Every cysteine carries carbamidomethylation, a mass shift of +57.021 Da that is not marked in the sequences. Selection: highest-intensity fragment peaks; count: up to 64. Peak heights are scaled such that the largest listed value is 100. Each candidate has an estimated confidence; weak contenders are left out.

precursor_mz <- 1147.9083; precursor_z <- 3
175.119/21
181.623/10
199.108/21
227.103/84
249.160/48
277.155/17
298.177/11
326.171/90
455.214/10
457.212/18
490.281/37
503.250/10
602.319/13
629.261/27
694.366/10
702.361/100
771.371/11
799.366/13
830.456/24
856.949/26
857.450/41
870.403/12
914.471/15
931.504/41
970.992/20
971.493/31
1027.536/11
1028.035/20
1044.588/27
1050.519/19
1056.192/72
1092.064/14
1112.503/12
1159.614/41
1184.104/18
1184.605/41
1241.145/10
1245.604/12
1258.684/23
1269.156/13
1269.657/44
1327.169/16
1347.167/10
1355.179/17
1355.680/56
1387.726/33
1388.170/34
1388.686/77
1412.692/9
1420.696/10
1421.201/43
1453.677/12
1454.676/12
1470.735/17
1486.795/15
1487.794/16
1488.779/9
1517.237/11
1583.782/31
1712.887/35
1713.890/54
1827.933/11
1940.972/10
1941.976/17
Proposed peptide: YLPEVMGDGLANQINNPEVEVDITKPDMAIR
Chance of being right: 0.99
Modified residues: none | Theoretical neutral mass: 3440.6956 Da | Precursor mass error: +2.2 ppm | Order taken from the database: Y1-L2, P3-E4, G7-D8, G9-L10, A11-Q13, P17-E18, P26-D27, M28-I30
Identified fragments: 175.119 [y1]; 490.281 [y4]; 702.361 [y6]; 830.456 [y7]; 931.504 [y8]; 1044.588 [y9]; 1159.614 [y10]; 1258.684 [y11]; 1387.726 [y12]; 694.366 [y12^2]; 1486.795 [y13]; 1712.887 [y15]; 856.949 [y15^2]; 1940.972 [y17]; 970.992 [y17^2]; 1027.536 [y18^2]; 1184.104 [y21^2]; 1269.156 [y23^2]; 1355.179 [y25^2]; 1420.696 [y26^2]; 277.155 [b2]; 503.250 [b4]; 602.319 [b5]; 914.471 [y8-17]; 249.160 [a2]; 326.171 [internal PEV]; 455.214 [internal PEVE]; 457.212 [internal PEVM]; 629.261 [internal PEVMGD]; 857.450 [y15^2 M+1]; 971.493 [y17^2 M+1]; 1028.035 [y18^2 M+1]; 1184.605 [y21^2 M+1]; 1487.794 [y13 M+1]; 1713.890 [y15 M+1]; 1941.976 [y17 M+1]

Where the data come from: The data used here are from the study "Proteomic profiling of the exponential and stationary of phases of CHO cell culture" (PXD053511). Organism(s): Cricetulus griseus. Cells treated briefly with cycloheximide, pelleted, RIPA lysis with sonication, semi-automated SP3 tryptic digestion; nano-LC C18 (50 cm PepMap) 140 min gradient, Orbitrap Eclipse positive-mode DDA with HCD, Orbitrap MS2. Recorded for this sample: strain: CHO-K1GS (non-antibody producing); material: cell pellet; medium: CD FortiCHO with 4 mM L-glutamine; treatment: cycloheximide before harvest; dose: 100 µg/ml for 5 min; time: 96 h (exponential phase). enzyme=trypsin. Peptides were fragmented with HCD and the spectra were recorded on Orbitrap Eclipse.